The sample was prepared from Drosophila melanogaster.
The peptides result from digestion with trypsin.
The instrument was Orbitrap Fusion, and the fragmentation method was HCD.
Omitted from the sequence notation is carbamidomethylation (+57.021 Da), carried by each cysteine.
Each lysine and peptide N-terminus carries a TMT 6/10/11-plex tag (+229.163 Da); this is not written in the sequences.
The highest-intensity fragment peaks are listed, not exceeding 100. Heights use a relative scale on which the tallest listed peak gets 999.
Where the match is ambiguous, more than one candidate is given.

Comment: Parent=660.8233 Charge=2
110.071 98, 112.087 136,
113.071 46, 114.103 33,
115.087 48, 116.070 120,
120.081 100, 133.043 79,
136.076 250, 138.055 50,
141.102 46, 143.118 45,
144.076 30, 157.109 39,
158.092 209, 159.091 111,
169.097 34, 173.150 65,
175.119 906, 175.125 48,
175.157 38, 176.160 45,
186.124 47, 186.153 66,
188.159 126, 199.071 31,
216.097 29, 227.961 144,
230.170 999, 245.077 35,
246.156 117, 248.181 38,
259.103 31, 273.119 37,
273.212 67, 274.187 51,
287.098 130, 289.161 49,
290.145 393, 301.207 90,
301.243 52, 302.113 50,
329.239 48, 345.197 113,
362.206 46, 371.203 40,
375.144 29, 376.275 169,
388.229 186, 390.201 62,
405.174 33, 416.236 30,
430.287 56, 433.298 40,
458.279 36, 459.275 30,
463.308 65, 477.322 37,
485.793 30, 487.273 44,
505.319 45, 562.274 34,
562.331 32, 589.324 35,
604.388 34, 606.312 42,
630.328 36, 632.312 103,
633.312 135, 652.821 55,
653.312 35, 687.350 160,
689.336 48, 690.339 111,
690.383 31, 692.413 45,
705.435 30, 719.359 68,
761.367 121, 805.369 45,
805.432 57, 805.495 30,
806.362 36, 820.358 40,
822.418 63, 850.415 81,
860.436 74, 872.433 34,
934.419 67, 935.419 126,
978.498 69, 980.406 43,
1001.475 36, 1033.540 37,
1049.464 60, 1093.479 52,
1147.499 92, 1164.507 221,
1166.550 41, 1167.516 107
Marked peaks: 175.119 [y1]; 274.187 [y2]; 388.229 [y3]; 689.336 [y5]; 301.207 [b1]; 632.312 [b4]; 157.109 [y1-H2O]; 158.092 [y1-NH3]; 371.203 [y3-NH3]; 273.212 [a1]; 112.087 [imm. R-NH3]; 159.091 [imm. W]; 230.170 [cleaved tag]
Call: ASEDWDNVR
Chance of being right: 95%
Mods: only the fixed ones; Chemical formula: C53[13C]4H86N15[15N]O20; Monoisotopic mass: 1319.6309 Da; Precursor error: +0.9 ppm; Explained intensity: 34%; Cleavages seen: 5 of 8; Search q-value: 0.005; Order taken from the database: S2-D4, W5-D6